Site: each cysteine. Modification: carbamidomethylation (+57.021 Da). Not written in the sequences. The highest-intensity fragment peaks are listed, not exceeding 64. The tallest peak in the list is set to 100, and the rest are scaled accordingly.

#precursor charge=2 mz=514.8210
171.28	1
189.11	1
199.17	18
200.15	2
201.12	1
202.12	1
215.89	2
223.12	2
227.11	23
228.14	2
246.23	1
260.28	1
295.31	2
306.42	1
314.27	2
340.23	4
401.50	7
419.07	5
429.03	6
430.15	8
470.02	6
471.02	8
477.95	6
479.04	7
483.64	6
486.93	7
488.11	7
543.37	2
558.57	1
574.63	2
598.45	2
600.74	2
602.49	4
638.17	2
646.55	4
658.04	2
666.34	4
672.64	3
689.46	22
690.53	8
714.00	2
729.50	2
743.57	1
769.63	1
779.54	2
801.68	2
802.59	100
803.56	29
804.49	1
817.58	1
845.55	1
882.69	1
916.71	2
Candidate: IIISNVELK (confidence 0.99)
Formula: C47H85N11O14; Theoretical neutral mass: 1027.6277 Da; Precursor error: -0.3 ppm; Backbone bonds with an ion: 3 of 8; Observed mass: 1027.627 Da
Annotation:
mz,ion
602.49,y(5)+
689.46,y(6)+
802.59,y(7)+
227.11,b(2)+
340.23,b(3)+
199.17,a(2)+
690.53,y(6)+ iso1
803.56,y(7)+ iso1

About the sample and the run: Material from Populus tremula x Populus alba was analysed. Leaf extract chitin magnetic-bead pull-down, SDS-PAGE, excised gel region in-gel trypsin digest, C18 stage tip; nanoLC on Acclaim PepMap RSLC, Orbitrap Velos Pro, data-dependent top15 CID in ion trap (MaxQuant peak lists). Sample conditions: strain: INRA 717-1B4; material: leaf; extract: chitin bead affinity pull-down, SDS-PAGE gel slice in-gel tryptic digest. Proteolysis was carried out with trypsin. For these measurements the instrument was LTQ Orbitrap Velos. Fragments were measured at unit resolution, so match them within 0.5 m/z.